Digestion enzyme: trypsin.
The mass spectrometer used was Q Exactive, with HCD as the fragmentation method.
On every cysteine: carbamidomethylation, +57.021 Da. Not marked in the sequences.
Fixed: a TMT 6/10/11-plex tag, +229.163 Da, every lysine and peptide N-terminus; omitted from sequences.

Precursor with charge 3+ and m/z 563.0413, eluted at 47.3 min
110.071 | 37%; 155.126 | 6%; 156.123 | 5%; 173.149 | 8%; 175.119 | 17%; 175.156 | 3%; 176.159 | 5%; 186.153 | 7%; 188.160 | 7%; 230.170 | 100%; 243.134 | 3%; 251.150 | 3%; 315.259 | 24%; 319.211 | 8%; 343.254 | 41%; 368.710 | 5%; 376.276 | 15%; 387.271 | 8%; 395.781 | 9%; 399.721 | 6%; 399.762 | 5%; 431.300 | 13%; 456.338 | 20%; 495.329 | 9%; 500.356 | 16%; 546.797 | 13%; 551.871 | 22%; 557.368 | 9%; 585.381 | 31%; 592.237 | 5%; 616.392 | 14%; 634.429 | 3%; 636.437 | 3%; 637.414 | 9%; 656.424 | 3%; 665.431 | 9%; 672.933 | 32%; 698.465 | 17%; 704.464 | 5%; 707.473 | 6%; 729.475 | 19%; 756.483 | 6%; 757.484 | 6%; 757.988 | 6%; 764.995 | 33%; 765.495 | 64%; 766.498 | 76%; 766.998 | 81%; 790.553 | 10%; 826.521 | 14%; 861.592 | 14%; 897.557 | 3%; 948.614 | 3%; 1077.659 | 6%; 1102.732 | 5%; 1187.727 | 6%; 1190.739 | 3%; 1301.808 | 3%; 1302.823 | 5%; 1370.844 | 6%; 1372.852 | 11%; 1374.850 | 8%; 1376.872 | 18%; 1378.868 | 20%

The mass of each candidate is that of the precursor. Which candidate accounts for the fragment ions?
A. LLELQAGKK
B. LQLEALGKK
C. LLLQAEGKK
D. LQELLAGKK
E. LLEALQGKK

Answer: A, LLELQAGKK.

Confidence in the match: secure
Fragment annotation: {"376.276": "y1", "790.553": "y3", "395.781": "y3(2+)", "861.592": "y4", "431.300": "y4(2+)", "495.329": "y5(2+)", "1102.732": "y6", "551.871": "y6(2+)", "616.392": "y7(2+)", "672.933": "y8(2+)", "343.254": "b1", "456.338": "b2", "585.381": "b3", "698.465": "b4", "826.521": "b5", "897.557": "b6", "656.424": "b8(2+)", "387.271": "y3-NH3(2+)", "315.259": "a1", "557.368": "prec-NH3(3+)", "230.170": "tag ion"}